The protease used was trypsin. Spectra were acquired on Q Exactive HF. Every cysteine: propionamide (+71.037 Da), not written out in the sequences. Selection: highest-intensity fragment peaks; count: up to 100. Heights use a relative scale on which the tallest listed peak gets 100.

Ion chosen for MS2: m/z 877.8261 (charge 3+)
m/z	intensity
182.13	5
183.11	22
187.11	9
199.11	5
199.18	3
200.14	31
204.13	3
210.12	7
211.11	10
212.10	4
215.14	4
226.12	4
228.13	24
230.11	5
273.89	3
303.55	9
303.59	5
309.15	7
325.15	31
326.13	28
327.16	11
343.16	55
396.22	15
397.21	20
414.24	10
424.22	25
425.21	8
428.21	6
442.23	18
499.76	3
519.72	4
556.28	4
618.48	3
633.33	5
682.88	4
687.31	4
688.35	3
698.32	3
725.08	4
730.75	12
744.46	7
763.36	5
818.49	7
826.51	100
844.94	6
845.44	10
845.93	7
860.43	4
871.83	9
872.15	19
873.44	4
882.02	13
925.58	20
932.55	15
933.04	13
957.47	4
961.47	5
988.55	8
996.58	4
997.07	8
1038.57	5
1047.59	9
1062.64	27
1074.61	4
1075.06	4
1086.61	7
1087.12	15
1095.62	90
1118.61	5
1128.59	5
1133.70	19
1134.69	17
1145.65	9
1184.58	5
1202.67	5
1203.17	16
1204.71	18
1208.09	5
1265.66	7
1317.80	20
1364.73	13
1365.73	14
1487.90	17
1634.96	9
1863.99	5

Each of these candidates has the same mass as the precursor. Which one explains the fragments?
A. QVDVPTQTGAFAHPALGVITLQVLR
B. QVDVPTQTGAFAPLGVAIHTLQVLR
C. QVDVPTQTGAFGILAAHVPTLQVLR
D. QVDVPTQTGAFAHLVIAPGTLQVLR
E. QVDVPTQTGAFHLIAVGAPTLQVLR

It's C: QVDVPTQTGAFGILAAHVPTLQVLR. Tally of matched b and y ions: 12 for A, 11 for B, 16 for C, 11 for D and 12 for E.

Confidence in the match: confident, 99%
Peaks accounted for:
| m/z | ion |
|---|---|
| 199.11 | int(PT) |
| 200.14 | a_2 |
| 210.12 | b_2-H2O |
| 211.11 | b_2-NH3 |
| 212.10 | int(TQ-H2O) |
| 215.14 | int(TL) |
| 228.13 | b_2 |
| 230.11 | int(TQ) |
| 309.15 | int(PTQ-H2O) |
| 325.15 | b_3-H2O |
| 326.13 | b_3-NH3 |
| 327.16 | int(PTQ) |
| 343.16 | b_3 |
| 414.24 | a_4 |
| 424.22 | b_4-H2O |
| 425.21 | b_4-NH3 |
| 428.21 | int(PTQT) |
| 442.23 | b_4 |
| 556.28 | int(PTQTGA) |
| 744.46 | y_14++ |
| 826.51 | y_7 |
| 844.94 | b_17-H2O++ |
| 845.44 | b_17-NH3++ |
| 871.83 | p-H2O+++ |
| 872.15 | p-NH3+++ |
| 882.02 | y_17++ |
| 925.58 | y_8 |
| 932.55 | y_18++ |
| 996.58 | y_19++ |
| 1038.57 | y_20-NH3++ |
| 1062.64 | y_9 |
| 1086.61 | y_21-H2O++ |
| 1087.12 | y_21-NH3++ |
| 1095.62 | y_21++ |
| 1202.67 | y_23++ |
| 1204.71 | y_11 |
| 1317.80 | y_12 |
| 1487.90 | y_14 |
| 1634.96 | y_15 |